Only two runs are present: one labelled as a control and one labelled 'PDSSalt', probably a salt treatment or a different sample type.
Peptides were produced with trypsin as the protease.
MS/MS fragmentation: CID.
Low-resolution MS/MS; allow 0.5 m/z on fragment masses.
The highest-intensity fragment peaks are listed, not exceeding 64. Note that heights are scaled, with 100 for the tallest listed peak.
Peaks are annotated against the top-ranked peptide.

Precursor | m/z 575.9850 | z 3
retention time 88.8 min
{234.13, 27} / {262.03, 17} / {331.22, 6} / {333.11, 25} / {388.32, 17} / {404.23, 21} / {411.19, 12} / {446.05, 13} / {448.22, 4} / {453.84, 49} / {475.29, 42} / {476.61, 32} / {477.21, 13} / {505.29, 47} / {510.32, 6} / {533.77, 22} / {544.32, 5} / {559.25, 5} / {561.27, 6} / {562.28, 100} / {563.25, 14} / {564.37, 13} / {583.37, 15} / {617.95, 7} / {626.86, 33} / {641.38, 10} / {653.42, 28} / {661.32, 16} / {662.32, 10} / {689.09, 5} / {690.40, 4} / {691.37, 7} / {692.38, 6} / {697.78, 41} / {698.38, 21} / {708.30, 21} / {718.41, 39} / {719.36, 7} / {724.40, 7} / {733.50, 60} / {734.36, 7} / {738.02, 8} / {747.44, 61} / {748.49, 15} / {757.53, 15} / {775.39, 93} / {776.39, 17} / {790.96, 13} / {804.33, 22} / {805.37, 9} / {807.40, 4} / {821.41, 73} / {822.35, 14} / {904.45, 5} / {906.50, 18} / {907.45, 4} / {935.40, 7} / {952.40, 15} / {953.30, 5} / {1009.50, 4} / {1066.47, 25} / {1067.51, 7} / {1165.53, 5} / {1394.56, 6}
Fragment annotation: 262.03 = y_2 +SR; 561.27 = y_5 +SLV; 775.39 = y_7 +LT; 388.32 = y_7^2; 446.05 = y_8^2 +D; 559.25 = y_10^2 +VK; 708.30 = b_7; 476.61 = b_9^2 +KD; 1165.53 = b_11 +LT; 583.37 = b_11^2; 626.86 = b_12^2 +S; 544.32 = y_5-NH3; 757.53 = y_7-H2O; 690.40 = b_7-H2O; 617.95 = b_12-H2O^2
Sequences that fit:
  SYASLSVKDLTSLVSR 0.99
Molecular formula: C75H128N20O26; Error: +1.3 ppm; Share of listed intensity explained: 22%; Cleavages seen: 7 of 15; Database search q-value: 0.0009; Neutral mass: 1724.933 Da; Residues whose order the peaks leave open: S1-S6, L10-T11, L13-V14, S15-R16